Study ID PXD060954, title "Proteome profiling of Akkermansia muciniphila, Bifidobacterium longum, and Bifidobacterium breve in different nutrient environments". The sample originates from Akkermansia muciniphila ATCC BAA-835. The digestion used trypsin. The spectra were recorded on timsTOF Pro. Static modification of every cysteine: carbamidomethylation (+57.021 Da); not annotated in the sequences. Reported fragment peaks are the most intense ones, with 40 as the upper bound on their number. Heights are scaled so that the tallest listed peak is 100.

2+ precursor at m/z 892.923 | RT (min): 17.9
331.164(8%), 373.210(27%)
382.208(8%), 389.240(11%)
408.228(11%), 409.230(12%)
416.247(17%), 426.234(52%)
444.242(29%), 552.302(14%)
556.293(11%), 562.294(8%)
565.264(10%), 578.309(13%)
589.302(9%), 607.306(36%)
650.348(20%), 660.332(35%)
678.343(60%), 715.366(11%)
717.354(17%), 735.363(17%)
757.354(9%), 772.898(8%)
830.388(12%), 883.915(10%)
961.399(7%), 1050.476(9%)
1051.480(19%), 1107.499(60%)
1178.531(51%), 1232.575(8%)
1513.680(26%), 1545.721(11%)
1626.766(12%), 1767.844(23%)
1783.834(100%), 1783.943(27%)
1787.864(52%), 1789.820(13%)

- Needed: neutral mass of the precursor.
  The neutral mass is 1783.831 Da, from (m/z − 1.00728) × 2.

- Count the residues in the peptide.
  A total of 16 residues.

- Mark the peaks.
  y3 +LEK = 389.240, y4 +Y = 552.302, y5 +Y = 715.366, y6 +D = 830.388, y8 +GY = 1050.476, y9 +G = 1107.499, y10 +A = 1178.531, y13 +TAY = 1513.680, y13^2 = 757.354, y14 +I = 1626.766, b4 = 373.210, b5 +A = 444.242, b6 +Y = 607.306, b7 +A = 678.343, b8 +G = 735.363, b5-18 = 426.234, b6-18 = 589.302, b7-18 = 660.332, b8-18 = 717.354, a5 = 416.247, a7 = 650.348, precursor-18^2 = 883.915

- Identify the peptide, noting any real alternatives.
  1) GTITAYAGGYDYYLEK - 99%

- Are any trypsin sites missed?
  There are none.

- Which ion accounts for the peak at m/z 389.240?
  m/z 389.240, ion y3, the last 3 residues (LEK), charge 1+.

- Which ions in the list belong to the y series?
  y3, y4, y5, y6, y8, y9, y10, y13 and y14.

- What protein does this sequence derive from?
  ABC transporter related (Amuc_0996, B2UQT9), residues 507 to 522.